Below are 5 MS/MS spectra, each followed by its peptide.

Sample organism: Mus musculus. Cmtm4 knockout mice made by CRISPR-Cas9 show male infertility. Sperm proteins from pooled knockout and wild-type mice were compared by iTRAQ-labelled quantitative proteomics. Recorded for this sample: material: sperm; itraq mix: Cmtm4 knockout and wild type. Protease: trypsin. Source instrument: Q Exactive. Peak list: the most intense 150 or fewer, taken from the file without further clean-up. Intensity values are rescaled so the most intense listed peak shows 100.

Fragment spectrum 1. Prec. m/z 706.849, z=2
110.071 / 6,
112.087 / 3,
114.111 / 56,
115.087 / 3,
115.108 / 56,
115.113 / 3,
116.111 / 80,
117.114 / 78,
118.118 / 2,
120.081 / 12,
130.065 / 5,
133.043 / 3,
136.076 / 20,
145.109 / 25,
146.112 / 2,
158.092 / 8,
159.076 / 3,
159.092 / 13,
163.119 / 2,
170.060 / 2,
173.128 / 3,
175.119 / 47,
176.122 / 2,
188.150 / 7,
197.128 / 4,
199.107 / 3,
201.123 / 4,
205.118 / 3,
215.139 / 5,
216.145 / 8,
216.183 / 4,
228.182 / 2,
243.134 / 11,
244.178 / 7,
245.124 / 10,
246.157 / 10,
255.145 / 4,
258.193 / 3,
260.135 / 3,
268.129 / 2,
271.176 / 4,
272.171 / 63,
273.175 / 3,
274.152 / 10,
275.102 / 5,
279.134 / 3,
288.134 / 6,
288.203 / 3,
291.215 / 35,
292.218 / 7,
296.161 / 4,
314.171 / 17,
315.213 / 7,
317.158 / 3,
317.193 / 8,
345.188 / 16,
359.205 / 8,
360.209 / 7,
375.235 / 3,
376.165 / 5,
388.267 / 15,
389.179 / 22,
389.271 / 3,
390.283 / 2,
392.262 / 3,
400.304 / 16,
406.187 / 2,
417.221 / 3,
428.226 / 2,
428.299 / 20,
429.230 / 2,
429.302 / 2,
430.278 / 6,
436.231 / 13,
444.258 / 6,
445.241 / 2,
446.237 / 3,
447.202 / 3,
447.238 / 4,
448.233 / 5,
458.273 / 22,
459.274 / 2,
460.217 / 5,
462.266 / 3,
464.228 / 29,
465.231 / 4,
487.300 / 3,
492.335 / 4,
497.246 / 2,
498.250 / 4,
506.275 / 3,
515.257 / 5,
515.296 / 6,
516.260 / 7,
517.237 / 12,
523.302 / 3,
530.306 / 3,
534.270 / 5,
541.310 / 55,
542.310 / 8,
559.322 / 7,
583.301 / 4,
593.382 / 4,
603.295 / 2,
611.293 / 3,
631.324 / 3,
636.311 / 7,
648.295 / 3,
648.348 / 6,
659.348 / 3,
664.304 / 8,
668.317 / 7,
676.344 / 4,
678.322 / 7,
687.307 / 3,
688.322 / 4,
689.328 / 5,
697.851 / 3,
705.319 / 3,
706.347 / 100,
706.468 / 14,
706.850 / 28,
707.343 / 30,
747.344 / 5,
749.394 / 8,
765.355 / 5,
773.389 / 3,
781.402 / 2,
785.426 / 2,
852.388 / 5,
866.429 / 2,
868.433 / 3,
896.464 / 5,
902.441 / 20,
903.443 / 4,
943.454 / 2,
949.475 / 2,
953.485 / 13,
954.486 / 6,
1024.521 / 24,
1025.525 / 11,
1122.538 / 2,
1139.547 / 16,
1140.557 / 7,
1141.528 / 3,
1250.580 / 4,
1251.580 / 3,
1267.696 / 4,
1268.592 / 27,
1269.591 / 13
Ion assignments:
116.111,reporter ion
117.114,reporter ion
114.111,reporter ion
115.108,reporter ion
175.119,y1
706.850,precursor(2+)
145.109,tag ion
1024.521,y9
389.179,b2
1139.547,y10
159.092,immonium W
953.485,y8
120.081,immonium F
517.237,b4
1025.525,y9 isotope
274.152,b1
246.157,a1
158.092,y1-NH3
749.394,y6
664.304,b5
1140.557,y10 isotope
636.311,a5
648.348,y5
954.486,y8 isotope
444.258,y4-H2O
747.344,b6-H2O
460.217,b3
765.355,b6
896.464,y7
271.176,y2-NH3
462.266,y4
112.087,immonium R-NH3
288.203,y2
375.235,y3
631.324,y5-NH3
115.113,reporter ion
697.851,precursor-H2O(2+)
445.241,y4-NH3
118.118,reporter ion isotope
176.122,y1 isotope
146.112,tag ion isotope
Rank 1: (+144.10)-EDAGFTWSSLR - very high, 99%
Theoretical neutral mass: 1411.6854 Da; Intensity explained: 41%

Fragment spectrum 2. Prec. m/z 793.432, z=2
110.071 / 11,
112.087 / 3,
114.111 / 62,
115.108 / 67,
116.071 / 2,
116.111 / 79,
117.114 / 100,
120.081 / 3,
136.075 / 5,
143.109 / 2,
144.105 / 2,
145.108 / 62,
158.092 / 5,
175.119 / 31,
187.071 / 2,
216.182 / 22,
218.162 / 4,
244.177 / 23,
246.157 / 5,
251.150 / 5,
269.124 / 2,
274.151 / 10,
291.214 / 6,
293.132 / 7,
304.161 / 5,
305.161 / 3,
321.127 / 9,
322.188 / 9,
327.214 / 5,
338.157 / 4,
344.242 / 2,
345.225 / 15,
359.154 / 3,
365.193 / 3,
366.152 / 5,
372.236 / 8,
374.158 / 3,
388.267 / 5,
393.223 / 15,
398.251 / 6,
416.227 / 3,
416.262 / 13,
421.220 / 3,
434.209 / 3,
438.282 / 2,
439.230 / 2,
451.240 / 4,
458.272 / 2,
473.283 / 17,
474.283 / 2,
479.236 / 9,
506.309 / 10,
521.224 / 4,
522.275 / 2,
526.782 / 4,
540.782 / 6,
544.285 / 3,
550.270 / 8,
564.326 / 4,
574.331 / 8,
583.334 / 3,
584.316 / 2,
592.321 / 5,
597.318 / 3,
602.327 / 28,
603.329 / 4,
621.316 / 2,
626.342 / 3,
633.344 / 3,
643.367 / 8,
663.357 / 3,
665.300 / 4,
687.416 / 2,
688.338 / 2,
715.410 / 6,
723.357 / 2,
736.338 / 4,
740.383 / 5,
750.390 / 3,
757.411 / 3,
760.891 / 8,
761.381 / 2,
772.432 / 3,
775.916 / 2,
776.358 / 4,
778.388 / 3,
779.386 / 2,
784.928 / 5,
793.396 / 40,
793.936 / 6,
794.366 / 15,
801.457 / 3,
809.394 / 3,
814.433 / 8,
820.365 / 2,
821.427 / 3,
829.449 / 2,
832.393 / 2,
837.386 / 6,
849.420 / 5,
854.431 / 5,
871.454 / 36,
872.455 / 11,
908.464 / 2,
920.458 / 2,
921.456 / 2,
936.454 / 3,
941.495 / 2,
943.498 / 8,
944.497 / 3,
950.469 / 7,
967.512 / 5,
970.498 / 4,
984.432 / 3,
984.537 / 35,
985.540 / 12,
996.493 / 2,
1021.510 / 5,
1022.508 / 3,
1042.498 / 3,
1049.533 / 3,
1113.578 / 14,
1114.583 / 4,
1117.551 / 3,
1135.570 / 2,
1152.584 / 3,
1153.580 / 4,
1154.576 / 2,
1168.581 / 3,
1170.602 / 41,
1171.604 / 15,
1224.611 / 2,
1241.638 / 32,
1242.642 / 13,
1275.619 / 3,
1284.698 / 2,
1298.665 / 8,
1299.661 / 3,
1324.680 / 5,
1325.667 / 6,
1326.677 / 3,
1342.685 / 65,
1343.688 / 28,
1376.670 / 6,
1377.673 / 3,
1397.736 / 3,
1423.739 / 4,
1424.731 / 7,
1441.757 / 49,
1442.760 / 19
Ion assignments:
117.114,reporter ion
116.111,reporter ion
115.108,reporter ion
1342.685,y13
114.111,reporter ion
145.108,tag ion
1170.602,y11
871.454,y8
984.537,y9
1241.638,y12
175.119,y1
602.327,b5
1343.688,y13 isotope
244.177,b1
216.182,a1
473.283,b4
345.225,b2
1171.604,y11 isotope
393.223,y3
1113.578,y10
1242.642,y12 isotope
416.262,b3
985.540,y9 isotope
872.455,y8 isotope
110.071,immonium H
506.309,y4
322.188,y2
643.367,y5
943.498,b9
814.433,y7
574.331,a5
715.410,b6
398.251,b3-H2O
1325.667,y13-NH3
540.782,b10(2+)
158.092,y1-NH3
1324.680,y13-H2O
388.267,a3
251.150,internal HL
366.152,internal GGNH
327.214,b2-H2O
740.383,y6-NH3
967.512,y9-NH3
854.431,y8-NH3
603.329,b5 isotope
1153.580,y11-NH3
1114.583,y10 isotope
120.081,immonium F
944.497,b9 isotope
626.342,y5-NH3
757.411,y6
112.087,immonium R-NH3
1326.677,y13-NH3 isotope
1152.584,y11-H2O
801.457,a8
772.432,b7
597.318,b11(2+)
359.154,internal TAGE
365.193,internal NHL
687.416,a6
584.316,b5-H2O
187.071,internal GE
474.283,b4 isotope
1224.611,y12-NH3
1154.576,y11-NH3 isotope
829.449,b8
Rank 1: (+144.10)-VTAGELGGNHLAFR - very high, 99%
Theoretical neutral mass: 1584.8494 Da; Intensity explained: 71%

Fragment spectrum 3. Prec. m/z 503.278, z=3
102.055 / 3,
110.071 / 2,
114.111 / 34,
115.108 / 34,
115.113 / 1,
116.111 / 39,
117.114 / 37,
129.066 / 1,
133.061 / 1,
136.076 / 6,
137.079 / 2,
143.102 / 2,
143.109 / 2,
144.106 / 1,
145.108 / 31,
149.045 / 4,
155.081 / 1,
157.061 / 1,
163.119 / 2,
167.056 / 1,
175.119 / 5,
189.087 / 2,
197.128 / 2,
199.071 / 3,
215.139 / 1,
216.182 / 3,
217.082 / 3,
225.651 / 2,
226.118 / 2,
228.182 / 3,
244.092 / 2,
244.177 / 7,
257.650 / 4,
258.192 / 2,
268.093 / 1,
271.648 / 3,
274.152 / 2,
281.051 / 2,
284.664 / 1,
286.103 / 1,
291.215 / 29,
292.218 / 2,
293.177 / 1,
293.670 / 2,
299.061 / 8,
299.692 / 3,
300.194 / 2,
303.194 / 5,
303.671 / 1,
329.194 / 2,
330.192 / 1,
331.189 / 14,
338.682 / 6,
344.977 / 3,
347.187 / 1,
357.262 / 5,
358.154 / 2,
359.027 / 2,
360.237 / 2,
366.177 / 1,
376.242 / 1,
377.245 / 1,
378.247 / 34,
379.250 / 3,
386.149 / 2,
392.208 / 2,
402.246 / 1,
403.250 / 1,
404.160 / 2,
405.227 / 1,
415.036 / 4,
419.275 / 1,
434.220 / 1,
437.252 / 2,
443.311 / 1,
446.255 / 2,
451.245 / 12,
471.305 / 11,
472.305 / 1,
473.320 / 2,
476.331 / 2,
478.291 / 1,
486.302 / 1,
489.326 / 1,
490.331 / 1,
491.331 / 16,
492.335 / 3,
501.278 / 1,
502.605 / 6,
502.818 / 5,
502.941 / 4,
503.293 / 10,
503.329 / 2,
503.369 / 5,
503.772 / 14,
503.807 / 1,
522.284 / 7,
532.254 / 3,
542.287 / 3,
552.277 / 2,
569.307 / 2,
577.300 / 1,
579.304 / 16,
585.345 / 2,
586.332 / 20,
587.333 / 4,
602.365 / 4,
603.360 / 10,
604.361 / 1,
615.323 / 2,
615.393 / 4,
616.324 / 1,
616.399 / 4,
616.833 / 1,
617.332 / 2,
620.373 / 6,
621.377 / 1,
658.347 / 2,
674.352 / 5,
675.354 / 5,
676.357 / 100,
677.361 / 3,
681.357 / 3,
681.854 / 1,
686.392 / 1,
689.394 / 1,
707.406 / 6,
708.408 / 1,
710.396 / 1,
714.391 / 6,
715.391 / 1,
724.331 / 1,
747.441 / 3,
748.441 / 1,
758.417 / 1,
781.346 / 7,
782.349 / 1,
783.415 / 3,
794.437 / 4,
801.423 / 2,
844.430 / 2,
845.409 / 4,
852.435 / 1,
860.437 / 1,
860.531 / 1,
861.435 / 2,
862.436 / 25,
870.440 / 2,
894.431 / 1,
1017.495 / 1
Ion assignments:
116.111,reporter ion
117.114,reporter ion
378.247,y2
114.111,reporter ion
115.108,reporter ion
145.108,tag ion
291.215,y1
586.332,b4
491.331,y3
471.305,b3
244.177,b1
707.406,y5
714.391,b5
620.373,y4
357.262,b2
602.365,y4-H2O
587.333,b4 isotope
794.437,y6
379.250,y2 isotope
492.335,y3 isotope
783.415,b6-H2O
102.055,immonium E
216.182,a1
360.237,y2-H2O
870.440,b7-H2O
801.423,b6
292.218,y1 isotope
473.320,y3-H2O
569.307,b4-NH3
472.305,b3 isotope
1017.495,b8
115.113,reporter ion
443.311,a3
715.391,b5 isotope
689.394,y5-H2O
621.377,y4 isotope
708.408,y5 isotope
686.392,a5
Rank 1: (+144.10)-VLNDQSSELSK(+144.10) - very high, 99%
Theoretical neutral mass: 1506.8133 Da; Intensity explained: 45%

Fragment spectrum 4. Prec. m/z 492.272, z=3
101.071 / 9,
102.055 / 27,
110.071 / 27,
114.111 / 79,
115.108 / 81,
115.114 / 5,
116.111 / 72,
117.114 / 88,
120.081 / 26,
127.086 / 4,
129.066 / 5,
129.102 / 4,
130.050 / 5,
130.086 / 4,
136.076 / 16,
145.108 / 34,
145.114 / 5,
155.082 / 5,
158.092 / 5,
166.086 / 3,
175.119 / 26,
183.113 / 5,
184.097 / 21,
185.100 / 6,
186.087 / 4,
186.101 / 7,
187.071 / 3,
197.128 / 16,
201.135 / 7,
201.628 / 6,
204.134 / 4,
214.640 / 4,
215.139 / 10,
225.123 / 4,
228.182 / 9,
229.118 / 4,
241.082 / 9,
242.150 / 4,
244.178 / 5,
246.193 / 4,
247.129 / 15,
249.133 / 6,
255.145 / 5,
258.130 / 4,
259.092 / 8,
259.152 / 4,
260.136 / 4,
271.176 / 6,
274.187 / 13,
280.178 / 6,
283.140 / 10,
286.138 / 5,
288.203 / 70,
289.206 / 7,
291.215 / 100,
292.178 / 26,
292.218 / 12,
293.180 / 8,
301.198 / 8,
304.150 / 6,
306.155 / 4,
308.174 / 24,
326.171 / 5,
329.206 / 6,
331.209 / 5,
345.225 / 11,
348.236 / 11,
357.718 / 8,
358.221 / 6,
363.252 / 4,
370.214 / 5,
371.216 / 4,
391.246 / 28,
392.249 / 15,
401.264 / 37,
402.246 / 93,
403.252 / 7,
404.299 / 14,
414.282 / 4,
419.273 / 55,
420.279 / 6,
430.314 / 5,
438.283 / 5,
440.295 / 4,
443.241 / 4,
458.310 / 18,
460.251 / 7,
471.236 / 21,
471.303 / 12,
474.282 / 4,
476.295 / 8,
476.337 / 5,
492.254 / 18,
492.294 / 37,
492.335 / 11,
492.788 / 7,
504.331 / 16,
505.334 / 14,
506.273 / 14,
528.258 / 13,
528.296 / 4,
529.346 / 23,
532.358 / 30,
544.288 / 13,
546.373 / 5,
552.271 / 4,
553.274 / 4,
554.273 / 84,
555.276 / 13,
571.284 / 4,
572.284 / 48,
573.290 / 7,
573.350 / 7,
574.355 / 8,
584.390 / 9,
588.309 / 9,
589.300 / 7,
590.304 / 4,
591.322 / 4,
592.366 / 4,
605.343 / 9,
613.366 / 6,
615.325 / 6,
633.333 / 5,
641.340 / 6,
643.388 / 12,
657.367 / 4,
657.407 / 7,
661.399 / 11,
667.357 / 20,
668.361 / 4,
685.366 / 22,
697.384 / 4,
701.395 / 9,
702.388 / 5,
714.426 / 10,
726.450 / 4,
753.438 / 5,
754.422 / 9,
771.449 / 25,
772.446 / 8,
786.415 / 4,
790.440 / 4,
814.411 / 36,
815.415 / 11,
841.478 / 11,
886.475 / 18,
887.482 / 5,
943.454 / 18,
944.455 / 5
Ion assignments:
291.215,y1
402.246,y2-NH3
117.114,reporter ion
554.273,b3-H2O
115.108,reporter ion
114.111,reporter ion
116.111,reporter ion
419.273,y2
572.284,b3
401.264,y2-H2O
814.411,b5
145.108,tag ion
532.358,y3
102.055,immonium E
308.174,b1
685.366,b4
471.236,b2
667.357,b4-H2O
943.454,b6
136.076,immonium Y
197.128,internal TL-H2O
555.276,b3-H2O isotope
544.288,a3
274.187,y1-NH3
643.388,y4-H2O
292.218,y1 isotope
661.399,y4
815.415,b5 isotope
215.139,internal TL
241.082,internal EE-H2O
101.071,immonium Q
259.092,internal EE
403.252,y2-NH3 isotope
573.290,b3 isotope
201.628,y2-NH3(2+)
280.178,a1
420.279,y2 isotope
944.455,b6 isotope
115.114,reporter ion
790.440,y5
668.361,b4-H2O isotope
786.415,a5
443.241,a2
242.150,internal IQ
Rank 1: (+144.10)-YYTLEEIQK(+144.10) - very high, 99%
Theoretical neutral mass: 1473.7959 Da; Intensity explained: 55%

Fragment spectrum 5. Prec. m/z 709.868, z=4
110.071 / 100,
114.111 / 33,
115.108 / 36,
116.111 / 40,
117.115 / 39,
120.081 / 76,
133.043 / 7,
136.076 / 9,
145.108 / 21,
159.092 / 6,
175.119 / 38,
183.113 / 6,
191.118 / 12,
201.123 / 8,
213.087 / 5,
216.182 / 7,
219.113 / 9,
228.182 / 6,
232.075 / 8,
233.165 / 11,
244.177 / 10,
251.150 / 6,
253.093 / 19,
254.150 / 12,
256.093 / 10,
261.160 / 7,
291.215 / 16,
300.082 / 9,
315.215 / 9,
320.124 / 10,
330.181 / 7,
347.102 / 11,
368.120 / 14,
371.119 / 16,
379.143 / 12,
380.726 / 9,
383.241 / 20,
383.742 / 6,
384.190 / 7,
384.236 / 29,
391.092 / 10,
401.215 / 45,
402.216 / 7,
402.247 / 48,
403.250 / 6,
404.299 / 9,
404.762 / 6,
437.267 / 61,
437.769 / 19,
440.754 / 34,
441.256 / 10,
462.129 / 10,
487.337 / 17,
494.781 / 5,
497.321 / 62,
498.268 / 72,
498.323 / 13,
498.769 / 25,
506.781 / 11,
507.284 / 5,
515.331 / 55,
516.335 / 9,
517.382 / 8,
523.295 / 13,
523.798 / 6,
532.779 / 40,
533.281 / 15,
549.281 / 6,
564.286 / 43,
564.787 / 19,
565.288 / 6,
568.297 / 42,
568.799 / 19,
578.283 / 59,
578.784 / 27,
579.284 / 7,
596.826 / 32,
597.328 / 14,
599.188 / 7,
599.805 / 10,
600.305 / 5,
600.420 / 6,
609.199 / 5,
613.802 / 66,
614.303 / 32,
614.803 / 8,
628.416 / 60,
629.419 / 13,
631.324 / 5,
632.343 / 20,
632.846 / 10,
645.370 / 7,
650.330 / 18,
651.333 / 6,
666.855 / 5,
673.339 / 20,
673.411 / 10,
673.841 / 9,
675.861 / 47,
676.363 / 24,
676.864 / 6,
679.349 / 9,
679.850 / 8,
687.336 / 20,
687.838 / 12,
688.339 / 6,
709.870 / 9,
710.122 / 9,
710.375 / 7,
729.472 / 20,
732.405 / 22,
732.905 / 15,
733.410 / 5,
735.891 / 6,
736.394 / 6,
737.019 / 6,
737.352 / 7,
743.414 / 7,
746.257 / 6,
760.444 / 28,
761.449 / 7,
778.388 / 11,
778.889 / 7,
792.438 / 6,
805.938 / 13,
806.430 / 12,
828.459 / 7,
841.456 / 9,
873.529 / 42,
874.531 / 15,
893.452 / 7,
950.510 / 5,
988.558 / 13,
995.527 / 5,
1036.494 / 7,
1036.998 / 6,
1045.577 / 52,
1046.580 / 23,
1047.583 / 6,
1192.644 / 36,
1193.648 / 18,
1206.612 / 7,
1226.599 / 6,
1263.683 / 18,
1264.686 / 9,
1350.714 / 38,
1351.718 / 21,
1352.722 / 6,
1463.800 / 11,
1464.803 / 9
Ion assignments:
110.071,immonium H
120.081,immonium F
498.268,b8(2+)
613.802,b10(2+)
497.321,b4-H2O
437.267,y6(2+)
628.416,b5
578.283,b9(2+)
515.331,b4
1045.577,y8
402.247,b3
675.861,y11(2+)
401.215,y3
873.529,y6
116.111,reporter ion
117.115,reporter ion
1350.714,y11
175.119,y1
115.108,reporter ion
1192.644,y9
440.754,b7(2+)
114.111,reporter ion
614.303,b10(2+) isotope
596.826,y9(2+)
384.236,b3-H2O
760.444,y5
578.784,b9(2+) isotope
498.769,b8(2+) isotope
676.363,y11(2+) isotope
1046.580,y8 isotope
732.405,y12(2+)
145.108,tag ion
1351.718,y11 isotope
687.336,b11(2+)
383.241,b6(2+)
632.343,y10(2+)
253.093,internal HD
437.769,y6(2+) isotope
1263.683,y10
1193.648,y9 isotope
487.337,a4
874.531,y6 isotope
732.905,y12(2+) isotope
368.120,internal HDD
597.328,y9(2+) isotope
523.295,y8(2+)
498.323,b4-H2O isotope
629.419,b5 isotope
805.938,y13(2+)
988.558,y7
379.143,internal C(+57.02)AF
191.118,internal AF-CO
254.150,y5(3+)
687.838,b11(2+) isotope
1463.800,y12
347.102,internal DC(+57.02)A
778.388,b13-H2O(2+)
233.165,internal FL-CO
673.411,y4
462.129,internal DDC(+57.02)A
320.124,internal FGD
632.846,y10(2+) isotope
391.092,internal DDC(+57.02)
441.256,b7(2+) isotope
244.177,b1
380.726,y5(2+)
516.335,b4 isotope
709.870,precursor(4+)
219.113,internal AF
710.122,precursor(4+) isotope
1264.686,y10 isotope
841.456,y14(2+)
315.215,b2
1464.803,y12 isotope
201.123,internal SI
614.803,b10(2+) 2nd isotope
232.075,internal C(+57.02)A
384.190,y3-NH3
743.414,y5-NH3
402.216,y3 isotope
133.043,immonium C(cam)
778.889,b13-H2O(2+) isotope
261.160,internal FL
579.284,b9(2+) 2nd isotope
710.375,precursor(4+) 2nd isotope
737.352,y18(3+) isotope
1036.494,y17(2+)
761.449,y5 isotope
216.182,a1
1226.599,b10
600.420,a5
1036.998,y17(2+) isotope
523.798,y8(2+) isotope
403.250,b3 isotope
383.742,b6(2+) isotope
183.113,internal SI-H2O
251.150,internal LH
676.864,y11(2+) 2nd isotope
688.339,b11(2+) 2nd isotope
1047.583,y8 2nd isotope
1352.722,y11 2nd isotope
737.019,y18(3+)
733.410,y12(2+) 2nd isotope
995.527,b8
666.855,y11-H2O(2+)
494.781,y7(2+)
Rank 1: (+144.10)-VASILHDDC(+57.02)AFLSAFGDLSK(+144.10)PER - very high, 99%
Theoretical neutral mass: 2835.4469 Da; Intensity explained: 81%